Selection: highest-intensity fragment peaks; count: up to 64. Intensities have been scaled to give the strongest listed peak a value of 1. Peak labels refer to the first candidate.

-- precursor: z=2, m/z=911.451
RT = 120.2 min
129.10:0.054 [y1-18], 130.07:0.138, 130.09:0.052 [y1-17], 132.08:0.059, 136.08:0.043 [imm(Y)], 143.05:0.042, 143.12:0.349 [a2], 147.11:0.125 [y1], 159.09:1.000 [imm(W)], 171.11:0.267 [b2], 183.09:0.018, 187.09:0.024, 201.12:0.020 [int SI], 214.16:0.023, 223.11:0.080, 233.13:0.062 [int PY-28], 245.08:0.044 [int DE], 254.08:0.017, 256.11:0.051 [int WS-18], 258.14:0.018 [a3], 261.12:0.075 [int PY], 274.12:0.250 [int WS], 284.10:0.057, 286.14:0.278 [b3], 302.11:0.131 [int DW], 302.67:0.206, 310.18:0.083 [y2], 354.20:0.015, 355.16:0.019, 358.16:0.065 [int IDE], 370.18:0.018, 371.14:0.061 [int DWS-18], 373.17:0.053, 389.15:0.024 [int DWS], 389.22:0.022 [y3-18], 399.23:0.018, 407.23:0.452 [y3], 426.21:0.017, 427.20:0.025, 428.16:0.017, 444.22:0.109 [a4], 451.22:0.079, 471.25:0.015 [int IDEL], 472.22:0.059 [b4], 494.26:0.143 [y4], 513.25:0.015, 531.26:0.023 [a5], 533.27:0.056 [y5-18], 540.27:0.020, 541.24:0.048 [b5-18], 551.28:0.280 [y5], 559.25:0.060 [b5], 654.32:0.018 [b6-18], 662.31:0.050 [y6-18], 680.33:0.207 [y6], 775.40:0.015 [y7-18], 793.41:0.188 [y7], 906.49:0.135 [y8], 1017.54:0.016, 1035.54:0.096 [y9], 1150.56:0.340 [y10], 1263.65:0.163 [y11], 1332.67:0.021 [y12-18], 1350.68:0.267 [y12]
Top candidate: GLDWSIDELLEGSPYK
Probability correct: 0.99
Also possible: n/a
Mods: none
Molecular formula: C83H124N18O28
Monoisotopic mass: 1820.8832 Da
Explained intensity: 86%
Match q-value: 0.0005

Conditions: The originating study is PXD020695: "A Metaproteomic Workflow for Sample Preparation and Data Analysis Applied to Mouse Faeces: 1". Recorded for this sample: organism: mouse gut metagenome; material: faeces. The peptides come from proteins digested with trypsin. Tandem mass spectra were obtained on Q Exactive HF by means of HCD fragmentation.